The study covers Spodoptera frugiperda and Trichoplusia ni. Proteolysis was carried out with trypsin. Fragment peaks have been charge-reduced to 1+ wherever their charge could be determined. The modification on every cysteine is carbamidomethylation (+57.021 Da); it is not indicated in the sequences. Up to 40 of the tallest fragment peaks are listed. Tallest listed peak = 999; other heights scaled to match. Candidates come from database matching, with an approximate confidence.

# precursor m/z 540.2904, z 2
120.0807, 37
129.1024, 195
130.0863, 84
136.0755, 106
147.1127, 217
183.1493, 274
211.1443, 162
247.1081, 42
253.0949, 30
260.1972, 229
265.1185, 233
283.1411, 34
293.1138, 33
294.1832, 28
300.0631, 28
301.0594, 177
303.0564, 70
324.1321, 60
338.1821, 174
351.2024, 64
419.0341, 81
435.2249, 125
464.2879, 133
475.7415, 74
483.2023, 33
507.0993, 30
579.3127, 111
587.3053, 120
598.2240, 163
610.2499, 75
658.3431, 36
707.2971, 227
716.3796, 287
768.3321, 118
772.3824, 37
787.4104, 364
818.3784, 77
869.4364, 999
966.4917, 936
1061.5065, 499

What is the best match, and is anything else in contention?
{"LPPNAPDDLK": "99%"}

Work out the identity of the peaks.
147.11 y1, 260.20 y2, 587.31 y5, 658.34 y6, 772.38 y7, 869.44 y8, 435.22 y8^2, 966.49 y9, 211.14 b2, 129.10 y1-18, 130.09 y1-17, 183.15 a2, 283.14 int(PNA), 610.25 int(PNAPDD)